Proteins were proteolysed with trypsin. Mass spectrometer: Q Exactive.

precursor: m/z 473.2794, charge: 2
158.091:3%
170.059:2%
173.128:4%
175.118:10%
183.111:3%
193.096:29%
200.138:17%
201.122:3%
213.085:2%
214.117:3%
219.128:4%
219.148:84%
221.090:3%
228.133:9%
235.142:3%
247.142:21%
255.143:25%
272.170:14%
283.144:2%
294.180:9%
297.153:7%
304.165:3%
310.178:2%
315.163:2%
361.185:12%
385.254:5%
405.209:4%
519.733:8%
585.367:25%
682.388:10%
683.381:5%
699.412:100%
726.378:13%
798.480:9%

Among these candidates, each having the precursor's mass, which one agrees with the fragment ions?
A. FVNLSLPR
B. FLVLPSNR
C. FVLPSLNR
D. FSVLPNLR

Select A (FVNLSLPR). A count of matched b and y ions gives 8 for A, 2 for B, 4 for C and 2 for D.

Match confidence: firm, 99%
Annotation:
175.12: y1+ +R
272.17: y2+ +P
385.25: y3+ +L
585.37: y5+ +LS
699.41: y6+ +N
798.48: y7+ +V
247.14: b2+ +FV
361.19: b3+ +N
158.09: y1-NH3+
255.14: y2-NH3+
228.13: y4-NH3++
682.39: y6-NH3+
219.15: a2+
173.13: internal LS-CO
183.11: internal LS-H2O
201.12: internal LS
214.12: internal VN
297.15: internal NLS-H2O
315.16: internal NLS